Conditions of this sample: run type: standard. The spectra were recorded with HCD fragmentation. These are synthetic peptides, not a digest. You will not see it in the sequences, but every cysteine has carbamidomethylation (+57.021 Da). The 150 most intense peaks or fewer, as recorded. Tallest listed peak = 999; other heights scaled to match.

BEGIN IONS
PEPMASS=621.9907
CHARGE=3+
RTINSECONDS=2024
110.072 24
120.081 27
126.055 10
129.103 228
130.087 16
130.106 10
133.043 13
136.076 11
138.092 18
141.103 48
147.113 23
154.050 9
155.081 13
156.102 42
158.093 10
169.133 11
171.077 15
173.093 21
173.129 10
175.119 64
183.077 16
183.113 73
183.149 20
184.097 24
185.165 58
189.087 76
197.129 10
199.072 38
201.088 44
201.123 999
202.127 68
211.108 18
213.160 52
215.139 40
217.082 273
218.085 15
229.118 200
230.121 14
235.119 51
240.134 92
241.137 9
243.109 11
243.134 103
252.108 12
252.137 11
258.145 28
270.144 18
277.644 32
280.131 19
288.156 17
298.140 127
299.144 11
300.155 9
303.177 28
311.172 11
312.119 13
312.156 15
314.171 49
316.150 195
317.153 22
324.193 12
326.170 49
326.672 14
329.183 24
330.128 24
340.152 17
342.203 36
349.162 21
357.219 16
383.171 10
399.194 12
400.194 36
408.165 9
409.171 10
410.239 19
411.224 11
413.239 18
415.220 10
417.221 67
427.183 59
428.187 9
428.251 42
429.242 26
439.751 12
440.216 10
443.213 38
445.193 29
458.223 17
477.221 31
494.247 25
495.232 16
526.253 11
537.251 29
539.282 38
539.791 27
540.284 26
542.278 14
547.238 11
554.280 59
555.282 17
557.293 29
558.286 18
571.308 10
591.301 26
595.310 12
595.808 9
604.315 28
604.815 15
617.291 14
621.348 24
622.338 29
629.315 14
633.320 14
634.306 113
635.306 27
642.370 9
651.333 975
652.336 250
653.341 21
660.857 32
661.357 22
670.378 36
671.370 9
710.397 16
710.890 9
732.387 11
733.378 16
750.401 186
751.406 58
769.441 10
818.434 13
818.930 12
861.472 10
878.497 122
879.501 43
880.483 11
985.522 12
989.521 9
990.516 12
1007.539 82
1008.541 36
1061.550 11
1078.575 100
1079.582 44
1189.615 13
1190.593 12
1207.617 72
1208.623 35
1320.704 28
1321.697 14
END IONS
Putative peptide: DLSEVLEAEKVPHNQR
Est. probability: 0.99
Explained intensity: 83%
Backbone bonds with an ion: 14 of 15
Precursor neutral mass: 1862.950 Da
Annotated peaks: 201.123 = a2, 651.333 = y5, 217.082 = internal-SE, 652.336 = y5+i, 229.118 = b2, 316.150 = b3, 750.401 = y6, 298.140 = b3-H2O, 878.497 = y7, 634.306 = y5-NH3, 243.134 = internal-LE, 1078.575 = y9, 240.134 = internal-EK-H2O, 1007.539 = y8, 189.087 = internal-SE-CO, 1207.617 = y10, 202.127 = a2+i, 417.221 = y3, 175.119 = y1, 554.280 = y4, 427.183 = b4-H2O, 185.165 = internal-VL-CO, 751.406 = y6+i, 213.160 = internal-VL, 235.119 = internal-PH, 314.171 = internal-LEA, 326.170 = y5^2, 1079.582 = y9+i, 201.088 = internal-EA, 879.501 = y7+i, 428.251 = internal-AEKV, 215.139 = internal-LE-CO, 199.072 = internal-SE-H2O, 443.213 = internal-LEAE, 400.194 = y3-NH3, 342.203 = internal-EVL, 1008.541 = y8+i, 1208.623 = y10+i, 660.857 = y11^2, 277.644 = y4^2, 477.221 = internal-PHNQ, 445.193 = b4, 537.251 = y4-NH3, 303.177 = y2, 604.315 = y10^2, 1320.704 = y11, 258.145 = internal-EK, 635.306 = y5-NH3+i, 539.791 = y9^2, 329.183 = internal-AEK, 330.128 = internal-EAE, 110.072 = imm H, 317.153 = b3+i, 661.357 = y11^2+i, 653.341 = y5+2i, 173.093 = internal-EA-CO, 349.162 = internal-PHN, 413.239 = internal-VLEA, 211.108 = b2-H2O, 555.282 = y4+i, 458.223 = internal-EAEK, 288.156 = a3, 183.077 = internal-EA-H2O, 733.378 = y6-NH3, 218.085 = internal-SE+i, 604.815 = y10^2+i, 230.121 = b2+i, 1321.697 = y11+i, 326.672 = y5^2+i, 1189.615 = y10-H2O, 312.119 = internal-EAE-H2O, 818.434 = y14^2, 818.930 = y14^2+i, 252.108 = internal-HN, 990.516 = y8-NH3, 324.193 = internal-EVL-H2O, 595.310 = y10-H2O^2, 1190.593 = y10-NH3, 439.751 = y7^2, 299.144 = b3-H2O+i, 243.109 = internal-NQ, 311.172 = internal-AEK-H2O, 169.133 = internal-VP-CO, 526.253 = b5-H2O, 1061.550 = y9-NH3, 861.472 = y7-NH3, 197.129 = internal-VP, 158.093 = y1-NH3, 989.521 = y8-H2O, 428.187 = b4-H2O+i, 241.137 = internal-EK-H2O+i, 595.808 = y10-H2O^2+i